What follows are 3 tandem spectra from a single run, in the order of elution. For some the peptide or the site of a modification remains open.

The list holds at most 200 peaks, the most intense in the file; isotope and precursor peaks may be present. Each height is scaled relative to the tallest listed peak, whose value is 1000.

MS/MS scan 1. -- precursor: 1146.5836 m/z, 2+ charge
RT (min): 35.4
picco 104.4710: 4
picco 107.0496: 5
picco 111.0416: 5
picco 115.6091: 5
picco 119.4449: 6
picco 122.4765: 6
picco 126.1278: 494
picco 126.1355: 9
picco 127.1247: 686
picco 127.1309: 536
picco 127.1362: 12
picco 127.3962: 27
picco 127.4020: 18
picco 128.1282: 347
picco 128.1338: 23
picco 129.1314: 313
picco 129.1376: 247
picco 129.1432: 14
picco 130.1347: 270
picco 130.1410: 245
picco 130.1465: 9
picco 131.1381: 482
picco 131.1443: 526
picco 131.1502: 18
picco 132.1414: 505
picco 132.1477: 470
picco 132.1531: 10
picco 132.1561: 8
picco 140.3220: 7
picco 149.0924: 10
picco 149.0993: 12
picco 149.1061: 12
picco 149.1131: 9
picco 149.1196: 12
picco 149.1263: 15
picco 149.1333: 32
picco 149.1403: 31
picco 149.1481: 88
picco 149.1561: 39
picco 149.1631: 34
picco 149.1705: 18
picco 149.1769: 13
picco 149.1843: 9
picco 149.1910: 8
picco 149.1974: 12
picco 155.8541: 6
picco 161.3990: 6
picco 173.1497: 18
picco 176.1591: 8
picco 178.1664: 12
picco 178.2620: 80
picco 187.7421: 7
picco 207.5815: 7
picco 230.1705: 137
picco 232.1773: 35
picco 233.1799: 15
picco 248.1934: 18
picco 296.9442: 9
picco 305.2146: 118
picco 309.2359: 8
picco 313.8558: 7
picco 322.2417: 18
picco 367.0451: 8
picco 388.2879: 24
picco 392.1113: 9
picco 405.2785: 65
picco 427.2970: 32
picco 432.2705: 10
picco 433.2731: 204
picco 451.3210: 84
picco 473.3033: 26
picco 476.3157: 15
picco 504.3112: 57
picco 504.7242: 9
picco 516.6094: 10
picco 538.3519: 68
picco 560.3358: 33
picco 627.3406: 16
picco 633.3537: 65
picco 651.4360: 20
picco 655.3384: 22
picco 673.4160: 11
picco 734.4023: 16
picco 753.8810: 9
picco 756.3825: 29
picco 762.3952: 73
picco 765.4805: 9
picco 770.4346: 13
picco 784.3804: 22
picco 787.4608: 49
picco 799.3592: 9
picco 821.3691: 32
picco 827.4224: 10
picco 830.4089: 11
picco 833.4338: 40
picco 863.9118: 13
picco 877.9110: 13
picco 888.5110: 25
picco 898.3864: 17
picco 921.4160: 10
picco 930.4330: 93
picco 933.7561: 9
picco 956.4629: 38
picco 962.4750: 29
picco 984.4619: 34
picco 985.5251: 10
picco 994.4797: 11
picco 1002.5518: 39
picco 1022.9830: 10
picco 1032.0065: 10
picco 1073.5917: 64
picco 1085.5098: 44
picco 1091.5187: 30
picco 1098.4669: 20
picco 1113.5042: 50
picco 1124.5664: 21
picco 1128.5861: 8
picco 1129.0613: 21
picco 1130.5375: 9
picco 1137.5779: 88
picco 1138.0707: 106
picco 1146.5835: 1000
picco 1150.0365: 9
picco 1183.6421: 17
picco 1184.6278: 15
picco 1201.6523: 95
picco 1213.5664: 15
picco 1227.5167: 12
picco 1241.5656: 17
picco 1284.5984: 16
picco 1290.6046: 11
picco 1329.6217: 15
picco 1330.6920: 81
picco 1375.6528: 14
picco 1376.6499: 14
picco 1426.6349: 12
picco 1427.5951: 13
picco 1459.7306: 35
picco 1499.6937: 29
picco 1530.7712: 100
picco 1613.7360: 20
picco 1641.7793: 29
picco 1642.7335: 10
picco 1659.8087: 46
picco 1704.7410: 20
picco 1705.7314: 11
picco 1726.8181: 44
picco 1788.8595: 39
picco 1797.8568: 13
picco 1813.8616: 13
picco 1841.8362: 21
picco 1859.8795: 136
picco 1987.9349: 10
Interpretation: not identified

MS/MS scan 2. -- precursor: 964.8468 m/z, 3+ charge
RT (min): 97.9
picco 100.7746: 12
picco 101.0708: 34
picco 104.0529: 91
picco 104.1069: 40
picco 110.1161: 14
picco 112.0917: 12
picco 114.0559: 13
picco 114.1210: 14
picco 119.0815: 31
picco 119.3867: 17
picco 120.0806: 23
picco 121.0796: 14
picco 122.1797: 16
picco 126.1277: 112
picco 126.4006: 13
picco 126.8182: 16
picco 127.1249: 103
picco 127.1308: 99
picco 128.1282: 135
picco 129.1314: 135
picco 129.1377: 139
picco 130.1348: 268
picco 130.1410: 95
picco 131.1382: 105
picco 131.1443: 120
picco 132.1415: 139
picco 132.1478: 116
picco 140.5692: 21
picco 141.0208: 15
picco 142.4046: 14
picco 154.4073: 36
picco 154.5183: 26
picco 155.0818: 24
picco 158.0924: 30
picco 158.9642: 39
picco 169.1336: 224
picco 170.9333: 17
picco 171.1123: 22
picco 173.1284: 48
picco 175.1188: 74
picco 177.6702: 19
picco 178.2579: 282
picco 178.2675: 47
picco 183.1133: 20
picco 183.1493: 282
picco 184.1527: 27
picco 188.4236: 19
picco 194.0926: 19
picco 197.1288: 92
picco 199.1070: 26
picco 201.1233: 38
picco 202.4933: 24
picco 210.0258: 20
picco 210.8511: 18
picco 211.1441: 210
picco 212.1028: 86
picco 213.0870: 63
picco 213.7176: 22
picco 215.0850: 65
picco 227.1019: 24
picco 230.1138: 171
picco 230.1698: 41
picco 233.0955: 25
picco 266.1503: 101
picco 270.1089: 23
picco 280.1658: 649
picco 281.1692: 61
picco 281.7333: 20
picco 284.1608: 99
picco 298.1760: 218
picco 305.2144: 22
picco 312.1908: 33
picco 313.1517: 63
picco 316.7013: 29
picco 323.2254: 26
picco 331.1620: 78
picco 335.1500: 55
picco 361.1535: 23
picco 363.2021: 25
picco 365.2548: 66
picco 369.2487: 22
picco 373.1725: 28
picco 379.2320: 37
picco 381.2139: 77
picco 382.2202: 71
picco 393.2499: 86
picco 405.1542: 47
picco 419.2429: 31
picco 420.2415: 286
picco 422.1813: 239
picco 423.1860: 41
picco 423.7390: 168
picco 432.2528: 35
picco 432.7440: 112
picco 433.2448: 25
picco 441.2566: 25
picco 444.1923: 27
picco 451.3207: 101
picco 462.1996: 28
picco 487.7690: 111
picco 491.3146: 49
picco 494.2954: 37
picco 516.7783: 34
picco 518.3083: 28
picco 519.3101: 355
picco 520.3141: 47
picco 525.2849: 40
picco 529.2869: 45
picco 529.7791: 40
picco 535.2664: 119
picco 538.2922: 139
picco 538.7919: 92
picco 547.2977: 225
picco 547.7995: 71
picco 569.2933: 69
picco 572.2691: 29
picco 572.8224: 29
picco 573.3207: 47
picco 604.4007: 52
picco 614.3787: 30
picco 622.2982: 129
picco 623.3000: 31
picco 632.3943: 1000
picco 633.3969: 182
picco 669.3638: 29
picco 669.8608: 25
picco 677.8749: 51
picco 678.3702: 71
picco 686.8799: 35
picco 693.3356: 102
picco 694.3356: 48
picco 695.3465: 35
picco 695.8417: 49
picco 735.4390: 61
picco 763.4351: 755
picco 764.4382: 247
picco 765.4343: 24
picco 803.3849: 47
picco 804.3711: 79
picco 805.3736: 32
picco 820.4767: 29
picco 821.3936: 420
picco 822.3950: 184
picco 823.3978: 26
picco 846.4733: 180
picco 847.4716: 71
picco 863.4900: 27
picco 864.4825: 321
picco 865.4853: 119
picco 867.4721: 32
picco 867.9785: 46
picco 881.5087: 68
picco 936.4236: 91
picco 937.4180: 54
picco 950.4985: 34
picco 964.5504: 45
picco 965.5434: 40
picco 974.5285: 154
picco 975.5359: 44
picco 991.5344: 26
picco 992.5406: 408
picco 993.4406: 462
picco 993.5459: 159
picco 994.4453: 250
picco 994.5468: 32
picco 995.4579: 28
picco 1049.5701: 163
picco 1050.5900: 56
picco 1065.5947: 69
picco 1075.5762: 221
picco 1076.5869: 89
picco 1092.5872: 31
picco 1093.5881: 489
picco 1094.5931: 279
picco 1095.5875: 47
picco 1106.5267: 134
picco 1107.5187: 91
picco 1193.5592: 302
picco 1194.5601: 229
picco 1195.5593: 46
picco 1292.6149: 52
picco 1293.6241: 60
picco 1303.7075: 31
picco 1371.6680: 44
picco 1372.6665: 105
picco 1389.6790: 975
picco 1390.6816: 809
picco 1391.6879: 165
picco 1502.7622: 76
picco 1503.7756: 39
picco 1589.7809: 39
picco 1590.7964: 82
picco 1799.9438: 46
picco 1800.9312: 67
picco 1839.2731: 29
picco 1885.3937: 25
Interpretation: no confident match

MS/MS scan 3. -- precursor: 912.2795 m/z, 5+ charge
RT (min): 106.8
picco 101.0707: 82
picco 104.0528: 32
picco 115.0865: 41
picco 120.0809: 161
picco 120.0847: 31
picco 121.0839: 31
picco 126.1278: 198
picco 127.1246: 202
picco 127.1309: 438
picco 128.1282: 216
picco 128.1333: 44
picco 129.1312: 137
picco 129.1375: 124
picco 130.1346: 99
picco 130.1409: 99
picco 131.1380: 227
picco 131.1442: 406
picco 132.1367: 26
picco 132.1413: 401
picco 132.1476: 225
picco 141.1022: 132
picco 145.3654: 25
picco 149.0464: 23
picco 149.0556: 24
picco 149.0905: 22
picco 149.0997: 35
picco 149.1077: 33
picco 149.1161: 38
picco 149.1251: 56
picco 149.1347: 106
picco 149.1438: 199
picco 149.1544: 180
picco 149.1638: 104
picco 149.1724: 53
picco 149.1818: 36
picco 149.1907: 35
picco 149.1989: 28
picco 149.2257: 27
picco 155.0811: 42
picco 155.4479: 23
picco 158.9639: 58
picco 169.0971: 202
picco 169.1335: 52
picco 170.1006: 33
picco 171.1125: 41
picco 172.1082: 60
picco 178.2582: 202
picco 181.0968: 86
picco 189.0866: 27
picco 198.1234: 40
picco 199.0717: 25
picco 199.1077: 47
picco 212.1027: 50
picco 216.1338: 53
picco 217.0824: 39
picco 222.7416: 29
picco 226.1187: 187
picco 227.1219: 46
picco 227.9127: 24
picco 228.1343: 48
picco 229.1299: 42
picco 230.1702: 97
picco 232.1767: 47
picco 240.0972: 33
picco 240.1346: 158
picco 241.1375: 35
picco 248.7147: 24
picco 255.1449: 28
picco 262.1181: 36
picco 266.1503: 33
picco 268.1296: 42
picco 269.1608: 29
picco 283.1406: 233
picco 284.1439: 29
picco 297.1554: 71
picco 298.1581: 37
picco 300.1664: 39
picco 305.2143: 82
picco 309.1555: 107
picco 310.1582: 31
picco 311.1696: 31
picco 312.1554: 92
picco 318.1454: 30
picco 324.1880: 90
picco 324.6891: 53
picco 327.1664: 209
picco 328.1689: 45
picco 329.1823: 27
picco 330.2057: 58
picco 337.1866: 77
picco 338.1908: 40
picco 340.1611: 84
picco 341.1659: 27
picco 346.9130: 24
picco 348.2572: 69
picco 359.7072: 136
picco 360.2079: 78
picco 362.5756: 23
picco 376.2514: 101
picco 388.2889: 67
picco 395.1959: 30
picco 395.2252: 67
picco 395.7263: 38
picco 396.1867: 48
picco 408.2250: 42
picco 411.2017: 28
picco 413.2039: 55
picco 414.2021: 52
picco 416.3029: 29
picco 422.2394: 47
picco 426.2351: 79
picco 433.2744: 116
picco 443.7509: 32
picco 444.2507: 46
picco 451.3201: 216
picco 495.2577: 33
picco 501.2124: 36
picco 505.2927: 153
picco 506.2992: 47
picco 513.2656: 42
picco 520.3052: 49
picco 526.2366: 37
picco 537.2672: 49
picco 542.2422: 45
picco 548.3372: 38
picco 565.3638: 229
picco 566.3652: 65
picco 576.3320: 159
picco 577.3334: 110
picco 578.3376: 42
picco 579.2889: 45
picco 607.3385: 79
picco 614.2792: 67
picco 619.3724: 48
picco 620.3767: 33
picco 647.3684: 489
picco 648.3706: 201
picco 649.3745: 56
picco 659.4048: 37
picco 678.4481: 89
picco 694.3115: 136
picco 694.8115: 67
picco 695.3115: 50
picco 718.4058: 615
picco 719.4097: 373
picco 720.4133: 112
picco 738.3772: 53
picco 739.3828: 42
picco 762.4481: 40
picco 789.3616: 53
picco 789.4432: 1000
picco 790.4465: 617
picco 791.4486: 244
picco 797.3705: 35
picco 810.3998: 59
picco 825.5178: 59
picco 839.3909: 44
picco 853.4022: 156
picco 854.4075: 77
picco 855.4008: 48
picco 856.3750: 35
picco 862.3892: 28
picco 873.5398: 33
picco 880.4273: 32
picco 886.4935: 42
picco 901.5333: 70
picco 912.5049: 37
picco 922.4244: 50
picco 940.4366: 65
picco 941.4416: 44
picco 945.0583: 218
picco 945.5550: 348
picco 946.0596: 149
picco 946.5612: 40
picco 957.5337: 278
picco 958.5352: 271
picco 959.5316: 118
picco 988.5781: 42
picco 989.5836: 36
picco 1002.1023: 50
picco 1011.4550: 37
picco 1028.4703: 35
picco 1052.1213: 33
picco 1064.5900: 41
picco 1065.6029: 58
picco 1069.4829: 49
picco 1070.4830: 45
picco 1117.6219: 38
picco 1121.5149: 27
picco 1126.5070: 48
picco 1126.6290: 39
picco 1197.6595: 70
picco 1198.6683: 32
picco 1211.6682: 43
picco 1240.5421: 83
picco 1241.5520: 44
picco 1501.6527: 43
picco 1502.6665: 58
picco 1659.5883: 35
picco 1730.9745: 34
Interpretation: [TMTpro]-QSSMDSEGNFNPQPVDTSNITIPEK[TMTpro]LEYFINK[TMTpro] at M+2 (high)
Peaks accounted for: imm(Q) at 101.0707, imm(M) at 104.0528, imm(F) at 120.0809, imm(F) isotope at 121.0839, tag reporter at 126.1278, tag reporter at 127.1246, tag reporter at 127.1309, tag reporter at 128.1282, tag reporter at 128.1333, tag reporter at 129.1312, tag reporter at 129.1375, tag reporter at 130.1346, tag reporter at 130.1409, tag reporter at 131.1380, tag reporter at 131.1442, tag reporter at 132.1367, tag reporter at 132.1413, tag reporter at 132.1476, intact tag at 305.2143, b1+ at 433.2744, y1+ at 451.3201, b2+ at 520.3052, y2-NH3+ at 548.3372, y2+ at 565.3638, y2+ isotope at 566.3652, b3+ at 607.3385, y3+ at 678.4481, b4+ at 738.3772, b4+ isotope at 739.3828, y4+ at 825.5178, b5+ at 853.4022, b5+ isotope at 854.4075, b6-H2O+ at 922.4244, b6+ at 940.4366, b6+ isotope at 941.4416, y10++ at 945.0583, y10++ isotope at 945.5550, y10++ 2nd isotope at 946.0596, y10++ 3rd isotope at 946.5612, y5+ at 988.5781, y5+ isotope at 989.5836, y12++ at 1052.1213, b7+ at 1069.4829, b7+ isotope at 1070.4830, y6+ at 1117.6219, b8+ at 1126.5070, b9+ at 1240.5421, b9+ isotope at 1241.5520, b11+ at 1501.6527, b11+ isotope at 1502.6665

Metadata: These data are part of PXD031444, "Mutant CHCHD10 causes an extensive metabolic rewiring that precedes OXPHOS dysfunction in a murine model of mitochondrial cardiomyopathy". The sample originates from Mus musculus. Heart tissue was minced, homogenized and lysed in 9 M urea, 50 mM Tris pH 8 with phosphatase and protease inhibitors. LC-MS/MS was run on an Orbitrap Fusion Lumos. Enzyme used for proteolysis: trypsin. Instrument and fragmentation method: Orbitrap Fusion Lumos, HCD.